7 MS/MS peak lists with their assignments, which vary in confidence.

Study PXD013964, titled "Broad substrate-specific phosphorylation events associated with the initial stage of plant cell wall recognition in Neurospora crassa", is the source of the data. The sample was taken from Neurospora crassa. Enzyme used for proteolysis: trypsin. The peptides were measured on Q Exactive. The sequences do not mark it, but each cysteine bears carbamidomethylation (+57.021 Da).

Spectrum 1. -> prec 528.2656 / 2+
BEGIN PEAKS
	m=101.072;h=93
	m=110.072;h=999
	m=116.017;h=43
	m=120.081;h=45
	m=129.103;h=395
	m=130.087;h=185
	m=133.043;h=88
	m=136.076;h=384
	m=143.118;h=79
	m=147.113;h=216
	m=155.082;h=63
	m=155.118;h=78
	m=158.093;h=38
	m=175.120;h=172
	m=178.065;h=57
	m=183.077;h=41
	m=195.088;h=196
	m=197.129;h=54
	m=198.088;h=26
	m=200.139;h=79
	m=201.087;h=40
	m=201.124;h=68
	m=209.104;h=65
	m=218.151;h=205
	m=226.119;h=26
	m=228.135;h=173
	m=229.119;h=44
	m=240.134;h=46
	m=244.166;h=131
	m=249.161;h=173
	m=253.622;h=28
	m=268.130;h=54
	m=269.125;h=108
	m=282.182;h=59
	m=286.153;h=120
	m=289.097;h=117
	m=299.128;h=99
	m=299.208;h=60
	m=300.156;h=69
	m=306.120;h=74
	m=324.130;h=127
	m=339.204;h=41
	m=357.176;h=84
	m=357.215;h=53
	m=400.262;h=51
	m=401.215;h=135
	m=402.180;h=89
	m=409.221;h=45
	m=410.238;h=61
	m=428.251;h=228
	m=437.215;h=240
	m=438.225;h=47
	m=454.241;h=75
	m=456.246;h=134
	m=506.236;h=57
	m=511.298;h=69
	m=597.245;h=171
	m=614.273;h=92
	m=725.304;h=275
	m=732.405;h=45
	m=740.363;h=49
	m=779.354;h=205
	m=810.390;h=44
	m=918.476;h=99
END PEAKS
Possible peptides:
1) HGEICQIAK - 0.90
Bond coverage: 8 of 8
Protein match: Exosome complex component RRP45 (NCU00334, Q7RZN0)
Precursor neutral mass: 1054.517 Da
Explained peaks: 101.072 imm(Q), 110.072 imm(H), 129.103 y1-H2O, 130.087 y1-NH3, 133.043 imm(C(cam)), 147.113 y1, 195.088 b2, 200.139 y2-H2O, 201.124 y2-NH3, 218.151 y2, 299.128 b5^2+, 300.156 internal GEI, 306.120 b3-H2O, 324.130 b3, 402.180 internal ICQ, 409.221 a4, 437.215 b4, 597.245 b5, 725.304 b6, 732.405 y6, 918.476 y8

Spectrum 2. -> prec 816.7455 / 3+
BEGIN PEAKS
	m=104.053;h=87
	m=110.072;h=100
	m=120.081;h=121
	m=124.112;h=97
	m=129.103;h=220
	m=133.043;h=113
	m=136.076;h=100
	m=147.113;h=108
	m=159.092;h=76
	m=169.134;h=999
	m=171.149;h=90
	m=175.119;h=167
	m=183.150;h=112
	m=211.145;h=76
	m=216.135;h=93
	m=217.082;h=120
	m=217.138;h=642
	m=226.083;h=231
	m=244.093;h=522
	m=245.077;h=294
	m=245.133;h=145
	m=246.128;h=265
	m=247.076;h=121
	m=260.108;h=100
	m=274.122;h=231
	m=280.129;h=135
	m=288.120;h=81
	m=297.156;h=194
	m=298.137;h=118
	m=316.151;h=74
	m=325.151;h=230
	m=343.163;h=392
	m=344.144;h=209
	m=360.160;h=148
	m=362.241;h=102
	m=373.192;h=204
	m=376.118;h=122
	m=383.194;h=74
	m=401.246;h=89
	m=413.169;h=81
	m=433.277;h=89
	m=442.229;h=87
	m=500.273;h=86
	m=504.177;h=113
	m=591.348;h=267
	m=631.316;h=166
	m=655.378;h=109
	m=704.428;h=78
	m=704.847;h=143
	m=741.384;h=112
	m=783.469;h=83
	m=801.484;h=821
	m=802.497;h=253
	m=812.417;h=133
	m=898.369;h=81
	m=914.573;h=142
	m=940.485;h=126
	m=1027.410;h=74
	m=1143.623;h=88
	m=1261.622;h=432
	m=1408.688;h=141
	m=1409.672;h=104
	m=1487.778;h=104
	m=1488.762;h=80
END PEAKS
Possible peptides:
1) ENVVVADTLVFPSHQAGAGIMHR - 0.90
Bond coverage: 9 of 22
Protein match: Oxidoreductase (NCU08044, Q7SAJ7)
Precursor neutral mass: 2447.215 Da
Explained peaks: 104.053 imm(M), 110.072 imm(H), 120.081 imm(F), 175.119 y1, 226.083 b2-H2O, 244.093 b2, 288.120 internal ADT, 325.151 b3-H2O, 343.163 b3, 373.192 internal AGIM, 442.229 b4, 631.316 y12^2+, 704.847 y13^2+, 741.384 y7, 812.417 y8, 940.485 y9, 1261.622 y12, 1408.688 y13
Probably mixed in: LMDEVCIVTDQNDLPIGTASKK, charge 3, m/z 816.41; its peaks: 147.113 y1, 245.133 b2, 360.160 b3, 362.241 y3, 433.277 y4, 591.348 y6, 704.428 y7, 801.484 y8, 914.573 y9, 1487.778 y14

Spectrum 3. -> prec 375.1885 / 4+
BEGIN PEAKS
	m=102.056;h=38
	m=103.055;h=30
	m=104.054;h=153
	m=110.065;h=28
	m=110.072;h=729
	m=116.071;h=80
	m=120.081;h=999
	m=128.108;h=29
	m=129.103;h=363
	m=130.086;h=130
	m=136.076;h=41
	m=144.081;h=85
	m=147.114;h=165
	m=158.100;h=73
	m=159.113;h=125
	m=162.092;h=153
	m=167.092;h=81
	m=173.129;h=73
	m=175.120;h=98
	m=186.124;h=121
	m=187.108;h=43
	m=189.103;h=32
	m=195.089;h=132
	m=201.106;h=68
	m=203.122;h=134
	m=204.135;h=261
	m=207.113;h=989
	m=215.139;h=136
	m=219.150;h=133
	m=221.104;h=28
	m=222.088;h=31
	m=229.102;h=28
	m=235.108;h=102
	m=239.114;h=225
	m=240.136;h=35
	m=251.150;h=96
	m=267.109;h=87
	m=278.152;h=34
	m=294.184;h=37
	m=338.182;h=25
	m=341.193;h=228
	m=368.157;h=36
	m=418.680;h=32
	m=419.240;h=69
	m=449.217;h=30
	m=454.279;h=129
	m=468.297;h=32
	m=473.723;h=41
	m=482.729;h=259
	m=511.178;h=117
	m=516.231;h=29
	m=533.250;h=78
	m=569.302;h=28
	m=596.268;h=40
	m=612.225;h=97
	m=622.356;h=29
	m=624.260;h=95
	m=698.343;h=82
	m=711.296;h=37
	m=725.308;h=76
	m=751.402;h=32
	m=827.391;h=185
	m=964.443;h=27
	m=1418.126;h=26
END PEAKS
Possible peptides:
1) VSFVTHEEDLHGK - 0.99
Bond coverage: 10 of 12
Protein match: phenylalanine--tRNA ligase (NCU08888, Q1K6A2)
Precursor neutral mass: 1496.725 Da
Explained peaks: 102.056 imm(E), 110.072 imm(H), 120.081 imm(F), 129.103 y1-H2O, 130.086 y1-NH3, 147.114 y1, 159.113 a2, 167.092 internal HG-CO, 186.124 y2-H2O, 187.108 b2, 195.089 internal HG, 204.135 y2, 207.113 internal SF-CO, 221.104 internal TH-H2O, 235.108 internal SF, 239.114 internal TH, 251.150 internal LH, 267.109 internal HE, 338.182 internal VTH, 341.193 y3, 368.157 internal THE, 454.279 y4, 473.723 y8-H2O^2+, 482.729 y8^2+, 511.178 internal HEED, 533.250 y9^2+, 569.302 y5, 698.343 y6, 827.391 y7, 964.443 y8

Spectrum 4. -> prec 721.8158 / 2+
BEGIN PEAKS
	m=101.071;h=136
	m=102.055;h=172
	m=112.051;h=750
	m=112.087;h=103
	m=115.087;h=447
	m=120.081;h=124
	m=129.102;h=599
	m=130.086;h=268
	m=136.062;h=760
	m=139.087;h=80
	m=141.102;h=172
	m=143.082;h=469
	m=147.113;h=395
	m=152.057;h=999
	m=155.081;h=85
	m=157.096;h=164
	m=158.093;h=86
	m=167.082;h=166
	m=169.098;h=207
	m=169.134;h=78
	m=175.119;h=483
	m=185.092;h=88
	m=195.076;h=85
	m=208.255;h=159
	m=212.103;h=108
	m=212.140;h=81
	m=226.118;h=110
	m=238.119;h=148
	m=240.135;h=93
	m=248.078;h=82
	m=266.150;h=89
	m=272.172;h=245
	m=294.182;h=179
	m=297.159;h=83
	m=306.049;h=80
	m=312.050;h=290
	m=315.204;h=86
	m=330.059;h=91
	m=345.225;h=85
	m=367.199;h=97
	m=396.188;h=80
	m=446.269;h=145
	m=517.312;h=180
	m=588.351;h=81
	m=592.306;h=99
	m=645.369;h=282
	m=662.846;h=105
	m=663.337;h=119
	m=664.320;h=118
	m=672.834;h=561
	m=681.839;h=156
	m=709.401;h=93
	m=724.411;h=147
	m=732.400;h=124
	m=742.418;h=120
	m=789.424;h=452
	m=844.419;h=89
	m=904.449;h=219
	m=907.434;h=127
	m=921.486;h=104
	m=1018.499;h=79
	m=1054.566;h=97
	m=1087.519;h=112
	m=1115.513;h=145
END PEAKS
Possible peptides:
1) GSIS[+79.9663]NDGSGAATGIR - 0.90
2) GS[+79.9663]ISNDGSGAATGIR - 0.05
Positional isomers that this scan does not fully resolve.
Bond coverage: 10 of 14
Protein match: C6 finger domain-containing protein (NCU01243, Q7S783)
Precursor neutral mass: 1441.617 Da
Explained peaks (first sequence): 112.087 imm(R-NH3), 158.093 y1-NH3, 175.119 y1, 240.135 b3-H2O, 345.225 y3, 446.269 y4, 517.312 y5, 588.351 y6, 645.369 y7, 672.834 precursor-H3PO4^2+, 732.400 y8, 789.424 y9, 904.449 y10, 1018.499 y11, 1087.519 y12-H3PO4

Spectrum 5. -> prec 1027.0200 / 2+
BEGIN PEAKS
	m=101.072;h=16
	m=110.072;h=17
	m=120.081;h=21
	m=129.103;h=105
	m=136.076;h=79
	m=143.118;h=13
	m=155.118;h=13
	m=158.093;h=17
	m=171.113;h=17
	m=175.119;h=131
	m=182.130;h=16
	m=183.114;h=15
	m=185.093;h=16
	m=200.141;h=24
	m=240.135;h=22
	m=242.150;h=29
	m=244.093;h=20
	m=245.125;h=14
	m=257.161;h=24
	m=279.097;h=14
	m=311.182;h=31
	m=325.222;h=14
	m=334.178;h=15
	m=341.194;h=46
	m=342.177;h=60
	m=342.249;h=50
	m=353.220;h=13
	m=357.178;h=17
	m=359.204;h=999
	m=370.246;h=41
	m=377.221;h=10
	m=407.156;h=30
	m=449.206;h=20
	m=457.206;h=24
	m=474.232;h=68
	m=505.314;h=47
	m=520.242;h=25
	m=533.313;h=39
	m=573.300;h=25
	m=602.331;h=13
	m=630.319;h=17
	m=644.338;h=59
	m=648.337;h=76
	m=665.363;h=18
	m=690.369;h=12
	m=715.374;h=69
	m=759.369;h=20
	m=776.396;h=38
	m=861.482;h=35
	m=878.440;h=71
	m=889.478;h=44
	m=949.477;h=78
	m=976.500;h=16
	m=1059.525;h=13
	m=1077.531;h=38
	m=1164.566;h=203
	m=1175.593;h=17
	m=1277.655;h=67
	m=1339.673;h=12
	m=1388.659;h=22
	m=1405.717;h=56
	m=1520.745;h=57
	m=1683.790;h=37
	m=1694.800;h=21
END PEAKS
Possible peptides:
1) KAGLYDQISQAYAAVDPSR - 0.99
Bond coverage: 16 of 18
Protein match: GMP synthase [glutamine-hydrolyzing] (gua-3, Q7S4T9)
Precursor neutral mass: 2052.025 Da
Explained peaks: 101.072 imm(Q), 136.076 imm(Y), 143.118 internal GL-CO, 158.093 y1-NH3, 171.113 internal GL, 175.119 y1, 182.130 b2-H2O, 183.114 b2-NH3, 185.093 internal PS, 200.141 b2, 240.135 b3-NH3, 242.150 internal QI, 244.093 internal DQ, 245.125 y2-NH3, 257.161 b3, 279.097 internal YD, 334.178 internal GLY, 341.194 y3-H2O, 342.177 y3-NH3, 342.249 a4, 353.220 b4-NH3, 357.178 internal DQI, 359.204 y3, 370.246 b4, 407.156 internal YDQ, 449.206 internal GLYD, 457.206 y4-NH3, 474.232 y4, 505.314 a5, 520.242 internal LYDQ, 533.313 b5, 573.300 y5, 630.319 b6-H2O, 644.338 y6, 648.337 b6, 715.374 y7, 759.369 b7-NH3, 776.396 b7, 861.482 a8, 878.440 y8, 889.478 b8, 949.477 y9, 976.500 b9, 1059.525 y10-H2O, 1077.531 y10, 1164.566 y11, 1277.655 y12, 1405.717 y13, 1520.745 y14, 1683.790 y15

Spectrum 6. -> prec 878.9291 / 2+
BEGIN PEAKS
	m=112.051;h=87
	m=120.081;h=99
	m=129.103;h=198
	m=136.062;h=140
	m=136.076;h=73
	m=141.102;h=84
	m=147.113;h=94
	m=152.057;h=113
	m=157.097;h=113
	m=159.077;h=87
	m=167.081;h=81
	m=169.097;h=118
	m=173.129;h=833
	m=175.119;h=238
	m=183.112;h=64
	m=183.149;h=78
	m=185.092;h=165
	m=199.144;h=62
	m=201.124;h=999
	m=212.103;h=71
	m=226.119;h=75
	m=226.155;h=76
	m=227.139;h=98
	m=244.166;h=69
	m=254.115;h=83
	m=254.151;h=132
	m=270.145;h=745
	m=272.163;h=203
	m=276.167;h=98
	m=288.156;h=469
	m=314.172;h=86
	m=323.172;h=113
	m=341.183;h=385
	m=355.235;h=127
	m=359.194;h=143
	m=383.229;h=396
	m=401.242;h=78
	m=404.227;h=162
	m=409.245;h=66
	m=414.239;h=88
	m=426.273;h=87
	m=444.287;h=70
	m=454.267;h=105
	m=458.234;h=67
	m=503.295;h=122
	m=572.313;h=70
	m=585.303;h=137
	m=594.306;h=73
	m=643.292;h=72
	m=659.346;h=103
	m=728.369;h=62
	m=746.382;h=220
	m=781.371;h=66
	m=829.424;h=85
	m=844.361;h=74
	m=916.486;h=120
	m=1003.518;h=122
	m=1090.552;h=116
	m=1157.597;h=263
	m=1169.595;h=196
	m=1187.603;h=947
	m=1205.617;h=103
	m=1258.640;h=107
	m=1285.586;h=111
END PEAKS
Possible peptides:
1) SISLAPSSGLSSS[+79.9663]VQTR - 0.85
2) SISLAPSSGLSS[+79.9663]SVQTR - 0.10
Positional isomers that this scan does not fully resolve.
Bond coverage: 9 of 16
Protein match: F-box domain-containing protein (NCU07746, Q7S1T2)
Precursor neutral mass: 1755.844 Da
Explained peaks (first sequence): 141.102 internal AP-CO, 157.097 internal PS-CO, 167.081 internal PS-H2O, 169.097 internal AP, 173.129 a2, 175.119 y1, 183.112 b2-H2O, 185.092 internal PS, 201.124 b2, 254.151 internal SLA-H2O, 270.145 b3-H2O, 272.163 internal SLA, 276.167 y2, 288.156 b3, 383.229 b4-H2O, 401.242 b4, 404.227 y3, 454.267 b5-H2O, 503.295 y4, 572.313 y5-H3PO4, 594.306 y12-H3PO4^2+, 643.292 y12^2+, 659.346 y6-H3PO4, 746.382 y7-H3PO4, 844.361 y7, 916.486 y9-H3PO4, 1003.518 y10-H3PO4, 1090.552 y11-H3PO4, 1187.603 y12-H3PO4, 1258.640 y13-H3PO4, 1285.586 y12

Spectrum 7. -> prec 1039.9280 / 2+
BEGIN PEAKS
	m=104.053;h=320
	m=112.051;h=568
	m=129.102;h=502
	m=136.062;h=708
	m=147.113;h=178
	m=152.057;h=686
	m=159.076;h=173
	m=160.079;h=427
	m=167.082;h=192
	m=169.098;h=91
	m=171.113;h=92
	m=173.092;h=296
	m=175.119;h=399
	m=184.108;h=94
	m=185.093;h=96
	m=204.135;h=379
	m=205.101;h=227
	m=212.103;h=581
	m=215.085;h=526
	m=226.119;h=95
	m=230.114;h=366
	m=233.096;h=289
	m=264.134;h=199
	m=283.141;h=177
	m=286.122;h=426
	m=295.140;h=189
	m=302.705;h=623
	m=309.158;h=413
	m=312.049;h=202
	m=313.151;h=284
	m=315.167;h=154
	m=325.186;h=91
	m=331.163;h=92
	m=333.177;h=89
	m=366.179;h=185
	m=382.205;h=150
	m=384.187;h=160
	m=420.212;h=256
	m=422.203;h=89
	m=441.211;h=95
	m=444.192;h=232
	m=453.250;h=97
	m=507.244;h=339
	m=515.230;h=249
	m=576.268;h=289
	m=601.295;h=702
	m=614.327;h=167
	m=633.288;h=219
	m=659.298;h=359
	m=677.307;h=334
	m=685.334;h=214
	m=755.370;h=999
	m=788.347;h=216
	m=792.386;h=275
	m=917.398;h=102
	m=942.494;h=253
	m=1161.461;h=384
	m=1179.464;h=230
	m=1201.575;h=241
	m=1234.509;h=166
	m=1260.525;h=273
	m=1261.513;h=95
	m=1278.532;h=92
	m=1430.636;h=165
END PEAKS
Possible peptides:
1) MTAGTAGLVDEEETS[+79.9663]SSEGK - 0.80
2) MTAGTAGLVDEEET[+79.9663]SSSEGK - 0.15
Positional isomers that this scan does not fully resolve.
Protein match: J domain-containing protein (NCU05199, V5IMV3)
Precursor neutral mass: 2077.841 Da
Explained peaks (first sequence): 104.053 imm(M), 129.102 y1-H2O, 147.113 y1, 204.135 y2, 205.101 a2, 212.103 internal TAG-H2O, 215.085 b2-H2O, 230.114 internal TAG, 233.096 b2, 286.122 b3-H2O, 315.167 y3-H2O, 331.163 internal TAGT, 333.177 y3, 420.212 y4, 444.192 b5-H2O, 507.244 y5, 515.230 b6-H2O, 576.268 y6-H3PO4, 677.307 y7-H3PO4, 685.334 b8-H2O, 1179.464 y11-H3PO4, 1278.532 y12-H3PO4